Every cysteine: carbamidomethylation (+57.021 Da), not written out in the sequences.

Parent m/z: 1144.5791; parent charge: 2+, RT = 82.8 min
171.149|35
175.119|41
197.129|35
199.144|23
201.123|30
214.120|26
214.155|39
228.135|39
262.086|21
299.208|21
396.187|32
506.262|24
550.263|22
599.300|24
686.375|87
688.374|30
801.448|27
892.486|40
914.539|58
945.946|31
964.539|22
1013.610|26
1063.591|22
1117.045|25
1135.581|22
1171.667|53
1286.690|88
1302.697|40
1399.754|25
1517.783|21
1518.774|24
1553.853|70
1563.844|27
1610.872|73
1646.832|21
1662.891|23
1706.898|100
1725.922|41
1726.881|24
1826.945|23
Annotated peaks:
y(1) 175.12
y(6) 688.37
y(7) 801.45
y(8) 914.54
y(9) 1013.61
y(11) 1171.67
y(12) 1286.69
y(15) 1553.85
y(16) 1610.87
y(17) 1725.92
y(18) 1826.95
b(2) 201.12
parent-H2O^2 1135.58
internal-TC 262.09
Sequence: SITCTDGPGLDSAVLLEEAIAR
Conf.: secure, 99%
Precursor mass error: +3.1 ppm
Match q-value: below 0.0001
Taxon: Dreissena polymorpha

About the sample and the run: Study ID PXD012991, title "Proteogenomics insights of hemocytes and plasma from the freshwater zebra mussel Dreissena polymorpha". Derived from Dreissena polymorpha. Digestion protease: trypsin. Which instrument? Q Exactive.